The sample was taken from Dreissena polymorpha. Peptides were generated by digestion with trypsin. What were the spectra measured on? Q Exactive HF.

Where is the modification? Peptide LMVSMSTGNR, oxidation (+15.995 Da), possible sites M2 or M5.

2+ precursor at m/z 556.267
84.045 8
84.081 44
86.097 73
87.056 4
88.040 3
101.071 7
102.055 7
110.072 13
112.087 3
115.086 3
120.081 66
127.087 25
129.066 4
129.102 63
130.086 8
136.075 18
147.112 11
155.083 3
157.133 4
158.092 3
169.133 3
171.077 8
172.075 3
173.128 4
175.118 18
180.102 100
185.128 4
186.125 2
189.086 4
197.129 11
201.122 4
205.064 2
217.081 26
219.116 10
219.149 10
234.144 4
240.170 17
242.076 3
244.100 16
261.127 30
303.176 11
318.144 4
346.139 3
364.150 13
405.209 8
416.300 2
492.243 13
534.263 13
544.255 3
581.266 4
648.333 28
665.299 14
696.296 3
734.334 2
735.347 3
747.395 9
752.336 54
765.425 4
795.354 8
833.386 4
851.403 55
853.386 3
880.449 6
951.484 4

The modification resides on M2; written in full, LM[Oxidation]VSMSTGNR. M2, not M5, is consistent with b2 at 261.127, y7 at 752.336 and y8 at 851.403.

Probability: 99%
Ions assigned: 86.10: imm(L/I), 851.40: y8, 752.34: y7, 261.13: b2, 175.12: y1, 665.30: b6, 534.26: y5, 197.13: b2-CH4SO, 87.06: imm(N), 833.39: y8-H2O, 158.09: y1-NH3, 112.09: imm(R-NH3)